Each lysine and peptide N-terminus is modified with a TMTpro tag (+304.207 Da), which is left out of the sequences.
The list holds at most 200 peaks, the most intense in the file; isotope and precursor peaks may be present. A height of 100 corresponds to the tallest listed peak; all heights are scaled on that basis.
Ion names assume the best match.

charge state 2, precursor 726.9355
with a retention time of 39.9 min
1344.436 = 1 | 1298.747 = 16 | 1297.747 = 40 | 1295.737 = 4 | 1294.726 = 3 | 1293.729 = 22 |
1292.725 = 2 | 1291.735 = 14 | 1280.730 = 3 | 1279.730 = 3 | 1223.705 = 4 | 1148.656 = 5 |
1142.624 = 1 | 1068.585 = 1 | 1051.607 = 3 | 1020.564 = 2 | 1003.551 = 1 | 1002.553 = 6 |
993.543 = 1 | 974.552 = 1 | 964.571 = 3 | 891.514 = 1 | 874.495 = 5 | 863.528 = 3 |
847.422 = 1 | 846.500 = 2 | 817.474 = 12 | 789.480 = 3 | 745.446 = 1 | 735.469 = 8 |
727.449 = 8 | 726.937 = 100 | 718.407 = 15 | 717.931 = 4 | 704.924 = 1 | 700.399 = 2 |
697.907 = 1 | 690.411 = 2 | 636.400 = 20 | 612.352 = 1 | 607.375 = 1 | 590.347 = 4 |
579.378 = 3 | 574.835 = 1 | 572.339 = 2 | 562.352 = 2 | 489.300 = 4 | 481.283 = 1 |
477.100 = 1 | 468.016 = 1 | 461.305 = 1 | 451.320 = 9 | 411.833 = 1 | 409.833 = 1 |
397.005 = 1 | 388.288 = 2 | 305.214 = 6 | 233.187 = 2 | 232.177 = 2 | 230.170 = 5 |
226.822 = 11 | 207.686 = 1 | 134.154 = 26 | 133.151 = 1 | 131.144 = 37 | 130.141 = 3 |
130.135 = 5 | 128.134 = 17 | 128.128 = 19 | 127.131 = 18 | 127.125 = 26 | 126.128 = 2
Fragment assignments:
reporter ion: 126.128
reporter ion: 127.125
reporter ion: 127.131
reporter ion: 128.128
reporter ion: 128.134
reporter ion: 130.135
reporter ion: 130.141
reporter ion: 131.144
reporter ion: 133.151
reporter ion: 134.154
whole tag: 305.214
y1: 451.320
a2: 461.305
b2: 489.300
a3: 562.352
b3-H2O: 572.339
y2: 579.378
b3: 590.347
y3: 636.400
a4: 690.411
b4-H2O: 700.399
prec-H2O^2: 717.931
b4: 718.407
prec^2: 726.937
y4: 735.469
a5: 789.480
b5: 817.474
y5-NH3: 846.500
y5: 863.528
b6: 874.495
y6: 964.571
b7: 1002.553
b7 iso1: 1003.551
y7: 1051.607
Best match: PSTQVGQK, near certain
Mods: only the fixed ones; Chemical formula: C51[13C]14H111N13[15N]4O19; Theoretical neutral mass: 1451.8593 Da; Explained intensity: 69%; Cleavages seen: 7 of 7; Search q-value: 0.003; Neutral mass: 1451.856 Da; Residues the ladder does not order: none

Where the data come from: Protein digestion was performed with trypsin. The mass spectrometer used for acquisition was Orbitrap Fusion Lumos.